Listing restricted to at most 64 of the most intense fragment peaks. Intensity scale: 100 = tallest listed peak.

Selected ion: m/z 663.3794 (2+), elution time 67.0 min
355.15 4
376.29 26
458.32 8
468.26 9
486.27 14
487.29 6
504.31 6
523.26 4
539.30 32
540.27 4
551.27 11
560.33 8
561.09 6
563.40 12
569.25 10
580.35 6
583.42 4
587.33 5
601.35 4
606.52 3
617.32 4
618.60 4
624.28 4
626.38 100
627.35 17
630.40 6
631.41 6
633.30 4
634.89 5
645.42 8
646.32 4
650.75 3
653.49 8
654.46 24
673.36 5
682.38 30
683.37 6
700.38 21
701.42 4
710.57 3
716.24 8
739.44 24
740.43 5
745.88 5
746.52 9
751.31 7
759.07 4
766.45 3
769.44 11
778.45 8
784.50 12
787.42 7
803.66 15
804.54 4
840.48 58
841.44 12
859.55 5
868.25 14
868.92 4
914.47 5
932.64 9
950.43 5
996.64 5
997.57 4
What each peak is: y1 at 376.29; b5-18 at 468.26; b5 at 486.27; b5 13C at 487.29; y2 at 539.30; y2 13C at 540.27; y8^2 at 563.40; b6-18 at 569.25; b6 at 587.33; y3 at 626.38; y3 13C at 627.35; precursor-18^2 at 654.46; b7-18 at 682.38; b7-18 13C at 683.37; b7 at 700.38; b7 13C at 701.42; y4 at 739.44; y4 13C at 740.43; b8-18 at 769.44; b8 at 787.42; y5 at 840.48; y5 13C at 841.44; b9 at 950.43; y7 at 996.64; y7 13C at 997.57
ID: LSEGVTISYK[TMT6plex]
Probability correct: 0.99
Mods: a TMT 6/10/11-plex tag on K10
Theoretical neutral mass: 1324.7441 Da
Intensity explained: 65%
Source protein: Integrin beta-1 (ITGB1, P05556)
Taxon: Homo sapiens
Neutral mass: 1324.744 Da
Order not fixed by the main ion series: L1-S2, G4-V5

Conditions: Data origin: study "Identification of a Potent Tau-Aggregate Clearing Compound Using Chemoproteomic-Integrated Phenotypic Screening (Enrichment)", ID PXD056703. Sample: Homo sapiens. Live SH-SY5Y cells treated with probe (5 µM) ± competitor (25 µM) 30 min; lysis, CuAAC click to biotin-azide, MeOH/CHCl3 precipitation, reduction/alkylation, streptavidin enrichment, on-bead trypsin digestion, TMT labelling, fractionation; Orbitrap Fusion Lumos. Digestion enzyme: trypsin. Spectra were acquired by CID fragmentation; the instrument was Orbitrap Fusion Lumos. Low-resolution MS/MS; allow 0.5 m/z on fragment masses.